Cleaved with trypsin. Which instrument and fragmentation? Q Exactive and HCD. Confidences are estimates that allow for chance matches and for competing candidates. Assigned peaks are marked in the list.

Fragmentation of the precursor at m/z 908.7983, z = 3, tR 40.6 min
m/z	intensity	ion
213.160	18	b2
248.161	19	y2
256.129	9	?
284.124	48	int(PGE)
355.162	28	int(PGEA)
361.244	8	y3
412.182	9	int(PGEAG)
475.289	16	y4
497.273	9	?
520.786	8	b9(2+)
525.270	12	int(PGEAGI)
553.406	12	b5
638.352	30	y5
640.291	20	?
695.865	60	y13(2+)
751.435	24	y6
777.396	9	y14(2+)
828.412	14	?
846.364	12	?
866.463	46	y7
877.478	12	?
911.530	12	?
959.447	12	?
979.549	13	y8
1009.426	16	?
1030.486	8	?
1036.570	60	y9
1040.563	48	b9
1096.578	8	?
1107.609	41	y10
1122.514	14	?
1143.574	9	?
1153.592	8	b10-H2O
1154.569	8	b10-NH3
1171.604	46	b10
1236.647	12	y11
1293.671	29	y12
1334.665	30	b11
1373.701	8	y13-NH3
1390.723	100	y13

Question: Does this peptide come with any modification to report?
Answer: No modification to report.

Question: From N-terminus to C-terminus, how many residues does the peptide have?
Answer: Residue count: 24.

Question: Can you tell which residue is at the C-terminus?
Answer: That is lysine (K).

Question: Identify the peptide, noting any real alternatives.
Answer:
1) IVIKVNEDEMYPGEAGIDIYNLTK: 0.99